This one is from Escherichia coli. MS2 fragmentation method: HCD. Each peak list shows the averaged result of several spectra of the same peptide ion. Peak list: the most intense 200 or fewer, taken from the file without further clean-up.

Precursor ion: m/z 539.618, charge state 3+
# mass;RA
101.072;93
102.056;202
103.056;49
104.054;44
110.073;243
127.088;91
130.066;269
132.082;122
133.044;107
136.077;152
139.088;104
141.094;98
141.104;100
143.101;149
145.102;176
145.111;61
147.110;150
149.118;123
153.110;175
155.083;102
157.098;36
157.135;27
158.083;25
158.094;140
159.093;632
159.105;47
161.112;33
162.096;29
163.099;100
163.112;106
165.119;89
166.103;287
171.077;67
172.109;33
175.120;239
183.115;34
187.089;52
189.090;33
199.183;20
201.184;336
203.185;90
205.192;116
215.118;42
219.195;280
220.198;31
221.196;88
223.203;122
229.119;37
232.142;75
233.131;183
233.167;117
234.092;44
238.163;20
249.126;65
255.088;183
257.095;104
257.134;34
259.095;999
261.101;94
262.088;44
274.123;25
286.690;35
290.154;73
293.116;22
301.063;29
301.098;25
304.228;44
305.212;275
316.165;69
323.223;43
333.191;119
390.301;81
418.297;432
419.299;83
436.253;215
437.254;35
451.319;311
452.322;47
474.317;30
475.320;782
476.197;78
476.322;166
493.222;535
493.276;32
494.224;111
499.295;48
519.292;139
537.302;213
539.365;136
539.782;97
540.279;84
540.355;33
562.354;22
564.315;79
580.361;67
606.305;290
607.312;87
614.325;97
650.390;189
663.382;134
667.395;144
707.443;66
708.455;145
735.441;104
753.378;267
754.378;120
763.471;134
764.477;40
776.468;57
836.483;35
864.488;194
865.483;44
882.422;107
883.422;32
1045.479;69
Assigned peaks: y1 +R (175.120); y2 +G (232.142); y3 +T (333.191); y4 +C[Carbamidomethyl] (493.222); y5 +I (606.305); y6 +F (753.378); y7 +E (882.422); y8 +Y (1045.479); b1 +[iTRAQ8plex]-L (418.297); b2 +G (475.320); b4 +PY (735.441); b5 +E (864.488); y1-NH3 (158.094); y2-NH3 (215.118); y3-NH3 (316.165); y4-NH3 (476.197); a1 (390.301); a4 (707.443); a5 (836.483); immonium E (102.056); immonium C(cam) (133.044); immonium Y (136.077); tag ion (305.212); b1 iso1 (419.299); b2 iso1 (476.322); y4 iso1 (494.224); y5 iso1 (607.312); y6 iso1 (754.378); b5 iso1 (865.483); y7 iso1 (883.422)
Suggested sequence: [iTRAQ8plex]-LGPYEFIC[Carbamidomethyl]TGR
Confidence: very strong, 99%
Modifications: an iTRAQ 8-plex tag on the N-terminus and carbamidomethylation on C8 | Theoretical neutral mass: 1615.8335 Da | Intensity explained: 35% | Cleavages seen: 10 of 10 | Residues the ladder does not order: none